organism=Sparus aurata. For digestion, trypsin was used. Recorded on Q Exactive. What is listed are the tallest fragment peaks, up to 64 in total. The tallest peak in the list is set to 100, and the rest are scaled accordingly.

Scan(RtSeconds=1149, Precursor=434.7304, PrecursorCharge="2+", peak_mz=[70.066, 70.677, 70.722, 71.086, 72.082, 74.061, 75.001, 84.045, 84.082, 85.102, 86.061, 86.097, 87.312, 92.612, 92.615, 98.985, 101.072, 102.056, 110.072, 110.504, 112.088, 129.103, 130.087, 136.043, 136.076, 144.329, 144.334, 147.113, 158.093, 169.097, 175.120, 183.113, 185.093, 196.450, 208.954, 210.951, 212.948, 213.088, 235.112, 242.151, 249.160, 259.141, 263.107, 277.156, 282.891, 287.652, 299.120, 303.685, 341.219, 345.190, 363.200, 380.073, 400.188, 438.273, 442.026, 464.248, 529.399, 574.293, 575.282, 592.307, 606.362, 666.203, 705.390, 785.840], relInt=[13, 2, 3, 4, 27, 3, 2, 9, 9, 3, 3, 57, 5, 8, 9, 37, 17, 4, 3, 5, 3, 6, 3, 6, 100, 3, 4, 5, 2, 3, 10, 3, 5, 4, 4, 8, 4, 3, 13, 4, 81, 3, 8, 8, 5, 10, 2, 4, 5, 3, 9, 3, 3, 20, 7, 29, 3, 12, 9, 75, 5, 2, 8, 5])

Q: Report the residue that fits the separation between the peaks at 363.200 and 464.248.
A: A residue mass of 101.048, that of threonine (T), matches the observed gap of 101.048.

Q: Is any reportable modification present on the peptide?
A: No modifications to list.

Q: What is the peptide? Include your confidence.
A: YIQTSTR
Estimated probability: 0.99
Other candidates: none close

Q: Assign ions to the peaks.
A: 175.12: y1, 363.20: y3, 464.25: y4, 592.31: y5, 705.39: y6, 277.16: b2, 158.09: y1-NH3, 345.19: y3-H2O, 574.29: y5-H2O, 287.65: y5-H2O++, 575.28: b5-H2O, 249.16: a2, 242.15: int(IQ), 74.06: immonium T, 84.05: immonium Q-NH3, 86.10: immonium L/I, 101.07: immonium Q, 112.09: immonium R-NH3, 136.08: immonium Y

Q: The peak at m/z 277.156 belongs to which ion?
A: For m/z 277.156, the assignment is b2: the first 2 residues (YI), charge 1+.

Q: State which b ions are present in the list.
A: b2.

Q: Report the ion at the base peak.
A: The peak at m/z 136.076 belongs to immonium Y, i.e. the immonium ion of tyrosine.

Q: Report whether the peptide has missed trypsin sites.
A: Missed cleavages: none.